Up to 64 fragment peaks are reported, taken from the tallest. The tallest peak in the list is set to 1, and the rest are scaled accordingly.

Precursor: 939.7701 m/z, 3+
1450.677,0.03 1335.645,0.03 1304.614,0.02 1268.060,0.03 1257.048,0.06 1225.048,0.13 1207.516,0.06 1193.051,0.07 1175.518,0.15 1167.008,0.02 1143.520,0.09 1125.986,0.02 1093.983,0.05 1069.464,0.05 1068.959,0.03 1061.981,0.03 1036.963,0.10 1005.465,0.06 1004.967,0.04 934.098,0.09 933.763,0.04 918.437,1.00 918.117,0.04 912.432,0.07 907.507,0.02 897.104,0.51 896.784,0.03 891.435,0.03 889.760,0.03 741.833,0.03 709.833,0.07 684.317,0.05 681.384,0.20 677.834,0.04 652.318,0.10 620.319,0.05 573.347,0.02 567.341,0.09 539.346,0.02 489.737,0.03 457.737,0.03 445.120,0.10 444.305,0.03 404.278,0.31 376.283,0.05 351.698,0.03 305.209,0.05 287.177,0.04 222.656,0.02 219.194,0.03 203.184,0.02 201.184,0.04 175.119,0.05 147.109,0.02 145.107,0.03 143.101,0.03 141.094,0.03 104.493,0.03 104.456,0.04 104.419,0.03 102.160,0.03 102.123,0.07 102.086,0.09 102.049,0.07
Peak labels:
* 175.119 = y1
* 222.656 = y3^2
* 287.177 = y4^2
* 305.209 = intact tag
* 351.698 = y5^2
* 376.283 = a1
* 404.278 = b1
* 444.305 = y3
* 457.737 = y7-64^2
* 489.737 = y7^2
* 539.346 = a2
* 567.341 = b2
* 573.347 = y4
* 652.318 = y10-64^2
* 681.384 = b3
* 684.317 = y10^2
* 709.833 = y11-64^2
* 741.833 = y11^2
* 918.437 = precursor-64^3
* 933.763 = precursor-18^3
* 934.098 = precursor-17^3
* 1036.963 = y17-64^2
* 1068.959 = y17^2
* 1069.464 = y17^2 M+1
* 1093.983 = y18-64^2
* 1125.986 = y18^2
* 1175.518 = y19-64^2
* 1207.516 = y19^2
* 1257.048 = b18-17^2
* 1335.645 = b9
* 1450.677 = b10
Best candidate: [+304.2054]-VYNPQNAEDDM[+15.9949]IEM[+15.9949]EEERLR, 99%
Molecular formula: C109[13C]7H185N32[15N]O44S2; Precursor mass error: -0.5 ppm; Cleavages seen: 10 of 19; Source protein: Nucleobindin-2 (Nucb2, Q9JI85); Protein positions: 277-296; Measured neutral mass: 2816.288 Da; Residues the ladder does not order: P4-D9, M11-E13, M14-E15, R18-L19

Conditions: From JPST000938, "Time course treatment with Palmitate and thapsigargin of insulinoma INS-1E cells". Organism(s): Rattus rattus. Proteins digested, iTRAQ 8-plex labelled, pooled, fractionated by liquid chromatography (fractions each run separately), analysed by LC-MS/MS on LTQ Orbitrap Velos. Sample details: material: INS-1E insulinoma cells; strain: INS-1E. Protease used: trypsin. Fragmentation: HCD; instrument: LTQ Orbitrap Velos.